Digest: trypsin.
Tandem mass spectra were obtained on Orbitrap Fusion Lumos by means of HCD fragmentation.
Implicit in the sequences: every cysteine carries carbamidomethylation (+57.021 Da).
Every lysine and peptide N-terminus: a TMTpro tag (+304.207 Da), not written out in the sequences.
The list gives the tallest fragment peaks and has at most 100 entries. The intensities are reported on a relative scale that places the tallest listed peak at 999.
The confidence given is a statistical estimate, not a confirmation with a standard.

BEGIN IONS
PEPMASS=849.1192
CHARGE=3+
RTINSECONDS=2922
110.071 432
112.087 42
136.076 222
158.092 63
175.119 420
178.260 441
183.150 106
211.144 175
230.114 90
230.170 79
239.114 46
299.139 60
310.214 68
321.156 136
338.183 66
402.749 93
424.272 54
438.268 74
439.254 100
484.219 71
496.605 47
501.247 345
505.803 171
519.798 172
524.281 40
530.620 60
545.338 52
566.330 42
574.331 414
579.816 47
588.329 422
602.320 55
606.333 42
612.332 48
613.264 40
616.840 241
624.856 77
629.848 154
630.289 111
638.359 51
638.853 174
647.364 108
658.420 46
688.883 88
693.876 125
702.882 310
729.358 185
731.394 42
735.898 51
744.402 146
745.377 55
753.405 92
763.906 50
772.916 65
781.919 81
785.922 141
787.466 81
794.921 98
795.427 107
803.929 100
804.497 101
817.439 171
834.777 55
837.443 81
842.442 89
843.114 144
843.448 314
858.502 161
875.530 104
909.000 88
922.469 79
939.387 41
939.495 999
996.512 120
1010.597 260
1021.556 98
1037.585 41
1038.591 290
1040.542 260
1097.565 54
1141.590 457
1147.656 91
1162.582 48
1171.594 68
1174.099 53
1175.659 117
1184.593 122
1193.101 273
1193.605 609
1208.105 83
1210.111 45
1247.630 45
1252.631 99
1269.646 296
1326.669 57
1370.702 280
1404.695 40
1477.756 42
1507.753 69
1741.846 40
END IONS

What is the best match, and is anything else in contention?
TRLEAYHTQTTPLVEYYR
Assignment confidence: secure, 99%

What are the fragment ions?
110.071 = Imm-H, 112.087 = Imm-R-NH3, 136.076 = Imm-Y, 158.092 = y1-NH3+, 175.119 = y1+, 183.150 = int(PL-CO), 211.144 = int(PL), 230.114 = int(TQ), 239.114 = int(HT), 310.214 = int(PLV), 321.156 = y2-NH3+, 338.183 = y2+, 402.749 = b4++, 438.268 = b5++, 439.254 = int(PLVE), 484.219 = y3-NH3+, 501.247 = y3+, 519.798 = b6++, 545.338 = b2-NH3+, 579.816 = b7-NH3++, 588.329 = b7++, 602.320 = int(PLVEY), 613.264 = y4-NH3+, 629.848 = b8-H2O++, 630.289 = y4+, 638.853 = b8++, 658.420 = b3-NH3+, 693.876 = b9-H2O++, 702.882 = b9++, 729.358 = y5+, 744.402 = b10-H2O++, 745.377 = y12-H2O++, 753.405 = b10++, 787.466 = b4-NH3+, 794.921 = b11-H2O++, 795.427 = b11-H2O++ isotope, 803.929 = b11++, 804.497 = b4+, 842.442 = y6+, 843.114 = precursor-H2O+++, 843.448 = precursor-NH3+++, 858.502 = b5-NH3+, 875.530 = b5+, 909.000 = b13++, 922.469 = y7-NH3+, 939.495 = y7+, 1010.597 = a6+, 1021.556 = b6-NH3+, 1038.591 = b6+, 1040.542 = y8+, 1141.590 = y9+, 1147.656 = a7+, 1175.659 = b7+, 1252.631 = y10-NH3+, 1269.646 = y10+, 1370.702 = y11+, 1507.753 = y12+, 1741.846 = y14+